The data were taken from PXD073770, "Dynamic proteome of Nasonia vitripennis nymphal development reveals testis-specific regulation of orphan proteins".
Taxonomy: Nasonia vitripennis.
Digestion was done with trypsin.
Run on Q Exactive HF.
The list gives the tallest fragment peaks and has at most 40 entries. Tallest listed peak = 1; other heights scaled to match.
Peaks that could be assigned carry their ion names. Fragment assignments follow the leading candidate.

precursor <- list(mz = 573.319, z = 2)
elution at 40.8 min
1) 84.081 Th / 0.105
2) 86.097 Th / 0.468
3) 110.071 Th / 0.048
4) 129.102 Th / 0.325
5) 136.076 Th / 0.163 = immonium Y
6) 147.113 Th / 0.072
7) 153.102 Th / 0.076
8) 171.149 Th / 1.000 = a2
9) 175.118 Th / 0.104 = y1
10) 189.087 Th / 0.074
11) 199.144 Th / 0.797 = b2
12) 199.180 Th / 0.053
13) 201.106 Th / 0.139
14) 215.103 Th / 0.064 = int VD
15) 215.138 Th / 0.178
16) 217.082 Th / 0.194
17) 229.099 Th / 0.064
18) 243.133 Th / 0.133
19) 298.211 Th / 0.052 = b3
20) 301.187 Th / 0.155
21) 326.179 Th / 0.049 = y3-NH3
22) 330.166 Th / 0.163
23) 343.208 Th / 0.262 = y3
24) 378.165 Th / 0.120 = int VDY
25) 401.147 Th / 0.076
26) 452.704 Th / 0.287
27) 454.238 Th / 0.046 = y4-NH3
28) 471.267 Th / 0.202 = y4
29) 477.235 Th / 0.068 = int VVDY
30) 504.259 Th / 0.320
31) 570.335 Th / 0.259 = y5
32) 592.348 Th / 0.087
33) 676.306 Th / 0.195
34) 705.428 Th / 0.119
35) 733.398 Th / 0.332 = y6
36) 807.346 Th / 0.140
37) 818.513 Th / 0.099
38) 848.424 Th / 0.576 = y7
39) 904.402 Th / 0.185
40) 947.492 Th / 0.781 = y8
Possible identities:
1) VVVDYVQPAR	very strong, 99%
Chemical formula: C52H84N14O15
Explained intensity: 56%
Backbone bonds with an ion: 7 of 9
Order not fixed by the main ion series: P8-A9
Probably co-isolated: LEPMGDPTMR, 2+, precursor 573.77. Ions: b2 243.13, y4 504.26, y6 676.31, y7 807.35, y8 904.40